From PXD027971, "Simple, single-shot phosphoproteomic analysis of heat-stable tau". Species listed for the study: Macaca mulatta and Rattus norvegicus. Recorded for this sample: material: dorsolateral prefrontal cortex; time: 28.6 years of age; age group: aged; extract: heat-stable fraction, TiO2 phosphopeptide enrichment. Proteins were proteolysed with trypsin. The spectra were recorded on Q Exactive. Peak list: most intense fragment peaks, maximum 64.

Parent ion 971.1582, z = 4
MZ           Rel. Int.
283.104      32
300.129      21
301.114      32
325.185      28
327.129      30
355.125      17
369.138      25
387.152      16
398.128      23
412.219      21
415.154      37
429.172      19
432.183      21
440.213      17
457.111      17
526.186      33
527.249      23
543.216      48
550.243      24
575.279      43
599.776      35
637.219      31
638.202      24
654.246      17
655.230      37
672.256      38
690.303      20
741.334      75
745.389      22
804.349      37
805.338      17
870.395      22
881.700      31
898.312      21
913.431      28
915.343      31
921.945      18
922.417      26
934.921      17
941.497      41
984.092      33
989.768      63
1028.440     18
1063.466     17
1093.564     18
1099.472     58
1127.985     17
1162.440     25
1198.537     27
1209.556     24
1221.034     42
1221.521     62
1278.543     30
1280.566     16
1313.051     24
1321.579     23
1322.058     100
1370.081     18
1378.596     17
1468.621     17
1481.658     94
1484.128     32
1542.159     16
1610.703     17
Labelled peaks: 1322.058 y24++; 1481.658 y14; 741.334 y14++; 989.768 y27+++; 1221.521 b11-H2O; 1099.472 y10; 543.216 b5; 575.279 y5; 1221.034 y22++; 672.256 b6; 415.154 b4; 804.349 y7; 655.230 b6-NH3; 599.776 y11++; 526.186 b5-NH3; 1484.128 y27++; 301.114 b3; 283.104 b3-H2O; 915.343 b8; 881.700 y24+++; 327.129 DPN internal; 1278.543 y23++; 325.185 PNI internal; 1198.537 y11; 550.243 y10++; 1313.051 y24-H2O++; 398.128 b4-NH3; 527.249 PNISN[Deamidated] internal; 412.219 PNIS internal; 300.129 QGN internal; 898.312 b8-NH3; 690.303 y6; 429.172 GNQE internal; 1370.081 y25-NH3++; 654.246 b6-H2O; 1063.466 y19++; 1378.596 y25++; 1127.985 y20++; 1610.703 y15; 440.213 DPNI internal
Possible sequences: {"DQGNQEQDPNISN[Deamidated]GEEEEEKEPGEVGTHNDNQEGK": "90%"}
PTMs: deamidation on N13; Elemental formula: C153H233N47O72; Precursor mass error: +0.5 ppm; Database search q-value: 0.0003; Measured neutral mass: 3880.604 Da; Stretches of unproven order: D1-G3, Q7-D8, P9-N10, G14-E15, E17-K20, P22-E24, G26-H28, N31-K35